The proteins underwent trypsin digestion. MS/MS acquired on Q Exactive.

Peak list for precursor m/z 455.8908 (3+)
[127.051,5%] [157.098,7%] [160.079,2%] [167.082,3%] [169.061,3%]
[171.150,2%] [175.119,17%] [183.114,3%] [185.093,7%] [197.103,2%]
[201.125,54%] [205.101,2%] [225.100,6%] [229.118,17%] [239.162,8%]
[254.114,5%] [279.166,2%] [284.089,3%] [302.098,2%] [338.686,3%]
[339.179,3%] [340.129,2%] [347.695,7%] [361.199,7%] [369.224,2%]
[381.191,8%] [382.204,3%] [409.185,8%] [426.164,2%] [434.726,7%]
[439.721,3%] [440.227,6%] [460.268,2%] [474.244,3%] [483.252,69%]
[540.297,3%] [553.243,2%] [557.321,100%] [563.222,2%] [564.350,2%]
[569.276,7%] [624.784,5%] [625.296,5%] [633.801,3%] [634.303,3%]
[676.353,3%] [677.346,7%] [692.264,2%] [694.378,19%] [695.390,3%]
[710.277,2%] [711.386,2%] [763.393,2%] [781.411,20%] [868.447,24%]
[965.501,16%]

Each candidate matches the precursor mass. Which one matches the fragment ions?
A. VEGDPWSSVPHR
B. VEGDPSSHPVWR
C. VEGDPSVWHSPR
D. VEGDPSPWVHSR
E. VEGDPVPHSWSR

B, VEGDPSSHPVWR. Matched b and y fragment ions: 8 for A, 15 for B, 9 for C, 9 for D and 8 for E.

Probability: 99%
Fragment ions: y1 = 175.119, y2 = 361.199, y3 = 460.268, y4 = 557.321, y4 2+ = 279.166, y5 = 694.378, y5 2+ = 347.695, y6 = 781.411, y7 = 868.447, y7 2+ = 434.726, y8 = 965.501, y8 2+ = 483.252, y10 2+ = 569.276, y11 2+ = 633.801, b2 = 229.118, y4-NH3 = 540.297, y5-NH3 2+ = 339.179, y6-H2O 2+ = 382.204, y8-H2O 2+ = 474.244, a2 = 201.125, internal PS-CO = 157.098, internal PS-H2O = 167.082, internal PS = 185.093, internal SH-CO = 197.103, internal SH = 225.100, internal EGD-H2O = 284.089, internal EGD = 302.098, internal PSSH = 409.185, y11 2+ isotope = 634.303